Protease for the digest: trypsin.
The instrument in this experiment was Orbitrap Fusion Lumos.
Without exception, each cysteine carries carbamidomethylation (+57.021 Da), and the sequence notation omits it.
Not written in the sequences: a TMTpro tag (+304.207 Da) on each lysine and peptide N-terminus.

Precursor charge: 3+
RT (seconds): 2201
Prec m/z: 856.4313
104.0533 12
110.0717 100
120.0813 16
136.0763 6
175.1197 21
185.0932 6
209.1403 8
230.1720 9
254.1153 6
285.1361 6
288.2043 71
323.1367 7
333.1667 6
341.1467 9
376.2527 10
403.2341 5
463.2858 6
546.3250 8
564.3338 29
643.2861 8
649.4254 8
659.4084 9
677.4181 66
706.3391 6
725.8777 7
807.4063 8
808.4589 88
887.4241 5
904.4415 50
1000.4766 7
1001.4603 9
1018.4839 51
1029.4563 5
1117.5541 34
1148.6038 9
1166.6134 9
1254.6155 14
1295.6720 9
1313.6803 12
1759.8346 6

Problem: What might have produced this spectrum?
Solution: ASTIMPSSSFHVNPTSSEDLR
Confidence in the match: 0.99

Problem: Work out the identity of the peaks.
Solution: 175.1197: y1; 288.2043: y2; 403.2341: y3; 706.3391: y6; 904.4415: y8; 1018.4839: y9; 1117.5541: y10; 1254.6155: y11; 1759.8346: y16; 376.2527: b1; 463.2858: b2; 564.3338: b3; 677.4181: b4; 808.4589: b5; 1166.6134: b9; 1313.6803: b10; 725.8777: b11 2+; 1000.4766: y9-H2O; 1001.4603: y9-NH3; 546.3250: b3-H2O; 659.4084: b4-H2O; 1148.6038: b9-H2O; 1295.6720: b10-H2O; 649.4254: a4; 185.0932: int PS; 285.1361: int FH; 643.2861: int PSSSFH; 104.0533: M immonium; 110.0717: H immonium; 120.0813: F immonium

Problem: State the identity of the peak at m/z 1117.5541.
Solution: m/z: 1117.5541 | Ion: y10 | Description: the last 10 residues (VNPTSSEDLR), charge 1+